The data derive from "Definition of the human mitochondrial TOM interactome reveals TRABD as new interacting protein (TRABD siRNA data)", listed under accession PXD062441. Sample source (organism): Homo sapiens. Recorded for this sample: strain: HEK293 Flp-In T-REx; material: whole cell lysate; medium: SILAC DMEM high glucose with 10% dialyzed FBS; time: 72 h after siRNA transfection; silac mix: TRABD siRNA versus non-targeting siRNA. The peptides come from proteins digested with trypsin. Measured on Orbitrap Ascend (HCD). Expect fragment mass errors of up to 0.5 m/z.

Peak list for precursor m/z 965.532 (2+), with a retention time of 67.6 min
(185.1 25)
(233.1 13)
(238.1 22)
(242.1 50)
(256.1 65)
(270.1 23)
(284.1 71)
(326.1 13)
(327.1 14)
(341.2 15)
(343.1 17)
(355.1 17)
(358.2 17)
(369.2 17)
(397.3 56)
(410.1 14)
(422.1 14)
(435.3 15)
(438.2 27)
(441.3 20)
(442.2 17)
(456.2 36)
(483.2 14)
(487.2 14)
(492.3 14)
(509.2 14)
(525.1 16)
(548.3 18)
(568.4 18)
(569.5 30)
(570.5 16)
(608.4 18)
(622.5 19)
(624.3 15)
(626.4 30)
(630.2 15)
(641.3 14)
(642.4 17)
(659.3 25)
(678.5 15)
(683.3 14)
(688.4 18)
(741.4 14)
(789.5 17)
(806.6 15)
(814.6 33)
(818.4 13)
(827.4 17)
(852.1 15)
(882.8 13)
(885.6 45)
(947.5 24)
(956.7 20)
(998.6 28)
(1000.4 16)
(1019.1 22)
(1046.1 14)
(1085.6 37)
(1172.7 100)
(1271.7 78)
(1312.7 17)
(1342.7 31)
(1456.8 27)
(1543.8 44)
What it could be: {"ATTLSNAVSSLASTGLSLTK[Label:13C(6)15N(2)]": 0.99}
Chemical formula: C75[13C]6H144N20[15N]2O31 | Calculated mass: 1929.0510 Da | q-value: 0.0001 | Protein: Phosphatidylinositol-binding clathrin assembly protein (PICALM, Q13492) | Protein positions: 299-318 | Protein's organism: Homo sapiens | Order taken from the database: A1-L4, S5-N6, S13-T14, L16-K20
Fragment matches: y2 or b3-H2O at 256.1 | y3 or b4-H2O at 369.2 | y4-H2O at 438.2 | y4 or b5-H2O at 456.2 | y5 at 569.5 | y6-H2O at 608.4 | y6 at 626.4 | b7-H2O at 641.3 | b7-NH3 at 642.4 | b7 at 659.3 | b8-NH3 at 741.4 | y8 at 814.6 | b9-H2O at 827.4 | y9 at 885.6 | precursor-H2O^2 at 956.7 | y10 at 998.6 | y11 at 1085.6 | y12 at 1172.7 | y13 at 1271.7 | y14 at 1342.7 | y15 or b16-H2O at 1456.8 | y16 at 1543.8